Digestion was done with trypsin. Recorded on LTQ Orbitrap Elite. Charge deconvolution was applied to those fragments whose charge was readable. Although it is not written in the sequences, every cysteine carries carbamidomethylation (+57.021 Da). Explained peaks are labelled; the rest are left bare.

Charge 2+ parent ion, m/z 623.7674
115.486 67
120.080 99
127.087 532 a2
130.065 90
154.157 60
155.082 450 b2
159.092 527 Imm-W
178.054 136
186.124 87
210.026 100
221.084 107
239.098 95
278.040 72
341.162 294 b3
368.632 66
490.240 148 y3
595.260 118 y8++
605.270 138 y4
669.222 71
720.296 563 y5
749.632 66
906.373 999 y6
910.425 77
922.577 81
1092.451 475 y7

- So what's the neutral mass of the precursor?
  1245.520 Da = 2 × (m/z − 1.00728).

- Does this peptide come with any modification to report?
  The answer is no.

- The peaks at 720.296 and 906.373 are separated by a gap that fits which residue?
  Spacing 186.077 -> tryptophan (W), residue mass 186.079.

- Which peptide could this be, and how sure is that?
  GPWWDDWER - near certain, 99%

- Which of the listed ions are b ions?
  b2 and b3.

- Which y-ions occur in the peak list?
  y3, y4, y5, y6, y7 and y8.

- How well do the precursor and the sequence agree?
  We calculate m/z 623.7674, so the error is -0.1 ppm.

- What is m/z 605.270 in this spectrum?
  mz=605.270; ion=y4; description=the last 4 residues (DWER), charge 1+